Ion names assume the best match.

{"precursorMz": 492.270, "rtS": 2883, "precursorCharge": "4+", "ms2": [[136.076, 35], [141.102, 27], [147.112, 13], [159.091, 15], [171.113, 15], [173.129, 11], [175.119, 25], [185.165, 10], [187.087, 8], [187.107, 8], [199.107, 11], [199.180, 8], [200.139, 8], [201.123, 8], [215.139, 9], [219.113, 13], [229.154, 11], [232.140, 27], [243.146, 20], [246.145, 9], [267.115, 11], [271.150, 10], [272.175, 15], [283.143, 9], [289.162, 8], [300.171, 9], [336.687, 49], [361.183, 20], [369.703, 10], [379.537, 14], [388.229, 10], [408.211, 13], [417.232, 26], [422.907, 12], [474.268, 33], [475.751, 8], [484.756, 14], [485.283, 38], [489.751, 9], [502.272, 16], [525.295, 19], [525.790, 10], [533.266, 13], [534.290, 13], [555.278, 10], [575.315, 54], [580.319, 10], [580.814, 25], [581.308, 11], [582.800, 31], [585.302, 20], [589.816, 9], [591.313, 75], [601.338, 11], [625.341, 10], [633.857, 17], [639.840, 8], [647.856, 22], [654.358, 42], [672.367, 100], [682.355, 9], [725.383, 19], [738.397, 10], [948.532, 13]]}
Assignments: 171.11: internal-GL | 175.12: y1 | 199.11: internal-PT | 215.14: internal-TL | 232.14: y2 | 271.15: b2 | 336.69: y6 2+ | 361.18: y3 | 408.21: b3 | 474.27: y4 | 475.75: b8-H2O 2+ | 484.76: b8 2+ | 534.29: b9 2+ | 555.28: b4 | 575.32: y5 | 582.80: b10-NH3 2+ | 591.31: b10 2+ | 647.86: b11 2+ | 654.36: y6-H2O | 672.37: y6 | 725.38: b6 | 738.40: b13-NH3 2+
Leading candidate: NRHFGLKDVNIPTLEGR
Certainty: 0.99
Lower-ranked matches: nothing close
Chemical formula: C86H140N28O25
Theoretical neutral mass: 1965.0544 Da
Share of listed intensity explained: 52%
Bond coverage: 13 of 16
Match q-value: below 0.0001
Protein: Disks large-associated protein 5 (DLGAP5, Q15398)
Species: Homo sapiens
Precursor neutral mass: 1965.051 Da

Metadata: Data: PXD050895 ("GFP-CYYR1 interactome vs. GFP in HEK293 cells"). Organism: Homo sapiens. Conditions of this sample: strain: HEK293; material: cell lysate; extract: GFP-Trap affinity pull-down. The peptides come from proteins digested with trypsin. These are HCD spectra acquired on Q Exactive HF-X.